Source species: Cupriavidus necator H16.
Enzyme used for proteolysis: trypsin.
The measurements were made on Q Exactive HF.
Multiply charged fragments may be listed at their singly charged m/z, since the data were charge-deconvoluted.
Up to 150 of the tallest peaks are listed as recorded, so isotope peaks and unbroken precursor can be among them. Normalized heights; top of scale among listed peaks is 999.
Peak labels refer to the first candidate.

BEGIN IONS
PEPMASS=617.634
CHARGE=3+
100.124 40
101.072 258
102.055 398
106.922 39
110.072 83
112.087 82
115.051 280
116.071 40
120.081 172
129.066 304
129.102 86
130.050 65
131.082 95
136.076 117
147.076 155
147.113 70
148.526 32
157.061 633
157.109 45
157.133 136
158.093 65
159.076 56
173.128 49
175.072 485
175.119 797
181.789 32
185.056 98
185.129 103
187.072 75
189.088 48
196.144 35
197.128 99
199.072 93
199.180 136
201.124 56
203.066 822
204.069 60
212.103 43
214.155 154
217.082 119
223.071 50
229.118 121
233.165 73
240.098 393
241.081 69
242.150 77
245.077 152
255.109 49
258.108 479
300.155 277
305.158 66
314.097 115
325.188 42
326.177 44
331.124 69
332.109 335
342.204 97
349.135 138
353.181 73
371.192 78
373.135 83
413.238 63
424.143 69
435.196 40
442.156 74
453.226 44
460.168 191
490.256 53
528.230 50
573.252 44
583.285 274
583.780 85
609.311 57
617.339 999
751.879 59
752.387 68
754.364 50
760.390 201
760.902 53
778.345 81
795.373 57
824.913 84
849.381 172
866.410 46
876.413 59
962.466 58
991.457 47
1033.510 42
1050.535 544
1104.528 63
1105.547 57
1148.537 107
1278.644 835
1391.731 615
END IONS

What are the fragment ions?
y11 1278.644 | b2 203.066 | y1 175.119 | y12 1391.731 | y9 1050.535 | a2 175.072 | int EQ 258.108 | imm. E 102.055 | int EQ-H2O 240.098 | b3 332.109 | int AG 129.066 | int IDA 300.155 | y10++ 583.285 | imm. Q 101.072 | y13++ 760.390 | b4 460.168 | y7-NH3 849.381 | int QI-CO 214.155 | int DE 245.077 | int AL-CO 157.133 | int ID 229.118 | int DE-CO 217.082 | imm. Y 136.076 | b3-H2O 314.097 | y10-NH3 1148.537 | int AL 185.129 | b2-H2O 185.056 | int IID 342.204 | y14++ 824.913 | int DEQ 373.135 | imm. R-NH3 112.087 | y6-NH3 778.345 | int EQI 371.192 | int QI 242.150 | int DA 187.072 | b4-H2O 442.156 | int EQI-H2O 353.181 | y13-NH3++ isotope 752.387 | y4++ 305.158 | y1-NH3 158.093 | int IIDA 413.238 | b2 isotope 204.069 | y13-NH3++ 751.879 | y8-NH3 962.466 | y6 795.373 | y4 609.311 | int ID-CO 201.124 | int DA-CO 159.076 | y8++ 490.256 | y7 866.410 | y1-H2O 157.109 | b5 573.252 | y9-NH3 1033.510 | int YRD 435.196

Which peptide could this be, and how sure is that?
1. SDEQIIDALAGEYRDR (99%)

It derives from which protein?
Polyribonucleotide nucleotidyltransferase (pnp, Q0KCT4), residues 362 to 377.